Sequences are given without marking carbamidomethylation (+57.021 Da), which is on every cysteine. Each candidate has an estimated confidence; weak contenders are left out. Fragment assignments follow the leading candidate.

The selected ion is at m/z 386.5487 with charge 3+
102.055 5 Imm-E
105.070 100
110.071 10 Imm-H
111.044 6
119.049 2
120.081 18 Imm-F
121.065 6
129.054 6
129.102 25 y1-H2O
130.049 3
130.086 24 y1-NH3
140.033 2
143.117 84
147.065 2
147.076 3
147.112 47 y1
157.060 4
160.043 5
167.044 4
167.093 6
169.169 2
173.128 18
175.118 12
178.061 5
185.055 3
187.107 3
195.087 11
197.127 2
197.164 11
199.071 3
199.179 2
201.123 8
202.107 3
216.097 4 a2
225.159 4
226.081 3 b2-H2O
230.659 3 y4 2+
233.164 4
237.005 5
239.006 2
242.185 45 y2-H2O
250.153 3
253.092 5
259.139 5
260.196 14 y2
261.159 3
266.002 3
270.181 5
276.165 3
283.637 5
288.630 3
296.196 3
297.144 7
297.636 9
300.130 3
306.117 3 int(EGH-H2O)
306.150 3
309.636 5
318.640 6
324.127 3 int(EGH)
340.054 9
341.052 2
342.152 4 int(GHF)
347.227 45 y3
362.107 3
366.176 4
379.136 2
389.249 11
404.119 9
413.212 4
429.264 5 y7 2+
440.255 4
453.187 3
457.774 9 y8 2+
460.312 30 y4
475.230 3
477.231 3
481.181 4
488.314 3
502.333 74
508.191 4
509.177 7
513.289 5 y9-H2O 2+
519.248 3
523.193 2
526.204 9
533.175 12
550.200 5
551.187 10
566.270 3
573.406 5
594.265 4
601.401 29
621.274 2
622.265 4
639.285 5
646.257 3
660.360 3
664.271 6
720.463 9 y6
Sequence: NEGHFIISIK (0.99)
Molecular formula: C53H84N14O15 | Theoretical neutral mass: 1156.6241 Da | Error: +0.2 ppm | Share of listed intensity explained: 32% | Bonds covered: 7 of 9 | Source protein: rRNA 2'-O-methyltransferase fibrillarin (fbl, Q55CW0) | Protein's organism: Dictyostelium discoideum | Measured neutral mass: 1156.624 Da | Order not shown by the fragments: N1-E2, F5-I6

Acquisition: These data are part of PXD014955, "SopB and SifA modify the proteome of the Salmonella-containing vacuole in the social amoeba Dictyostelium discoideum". Organisms in this study: Dictyostelium discoideum and Salmonella enterica subsp. enterica serovar Typhimurium str. 14028S. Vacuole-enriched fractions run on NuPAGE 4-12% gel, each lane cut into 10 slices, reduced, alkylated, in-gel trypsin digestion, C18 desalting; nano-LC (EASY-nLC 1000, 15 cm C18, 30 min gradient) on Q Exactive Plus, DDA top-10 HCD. Conditions of this sample: fraction: gel slice 6. enzyme=trypsin. Fragmentation mode: HCD.